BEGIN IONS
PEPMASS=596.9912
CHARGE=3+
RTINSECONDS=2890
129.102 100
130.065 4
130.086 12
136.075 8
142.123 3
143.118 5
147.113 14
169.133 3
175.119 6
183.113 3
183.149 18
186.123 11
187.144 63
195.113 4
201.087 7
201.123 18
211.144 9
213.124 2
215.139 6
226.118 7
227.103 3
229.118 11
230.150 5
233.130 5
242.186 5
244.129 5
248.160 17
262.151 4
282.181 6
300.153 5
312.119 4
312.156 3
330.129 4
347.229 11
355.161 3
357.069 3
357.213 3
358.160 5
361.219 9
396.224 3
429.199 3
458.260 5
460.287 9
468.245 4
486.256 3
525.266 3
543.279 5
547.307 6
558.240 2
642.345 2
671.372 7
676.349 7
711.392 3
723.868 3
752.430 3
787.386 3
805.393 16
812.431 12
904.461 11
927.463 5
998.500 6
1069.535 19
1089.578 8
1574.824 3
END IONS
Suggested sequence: TLKDLEGKVEEAEVTK [99%]
Modified residues: none; Chemical formula: C77H133N19O29; Precursor error: +0.1 ppm; Bond coverage: 11 of 15; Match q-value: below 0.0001; Protein: Chaperone protein DnaK (dnaK, P05646); Organism: Priestia megaterium
Annotation: 147.113 (y(1)); 248.160 (y(2)); 347.229 (y(3)); 547.307 (y(5)); 676.349 (y(6)); 805.393 (y(7)); 904.461 (y(8)); 1089.578 (y(10)); 723.868 (y(13) 2+); 1574.824 (y(14)); 215.139 (b(2)); 458.260 (b(4)); 129.102 (y(1)-H2O); 130.086 (y(1)-NH3); 230.150 (y(2)-H2O); 787.386 (y(7)-H2O); 187.144 (a(2)); 300.153 (int. LEG); 312.119 (int. EEA-H2O); 330.129 (int. EEA); 357.213 (int. LKD); 358.160 (int. DLE); 429.199 (int. VEEA); 486.256 (int. KDLE)
Probably co-isolated: KDNGLGDLKYPLAADTNHVVSR/4 at m/z 596.57, with 175.119 (y(1)); 244.129 (b(2)); 262.151 (y(2)); 361.219 (y(3)); 460.287 (y(4)); 711.392 (y(6)); 812.431 (y(7)); 927.463 (y(8)); 998.500 (y(9)); 1069.535 (y(10))

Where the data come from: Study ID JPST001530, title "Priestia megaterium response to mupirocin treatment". Organism(s): Priestia megaterium NBRC 15308 = ATCC 14581. Experimental condition: strain: NBRC 15308 (ATCC 14581). The digestion used trypsin. Mass spectrometer: Q Exactive.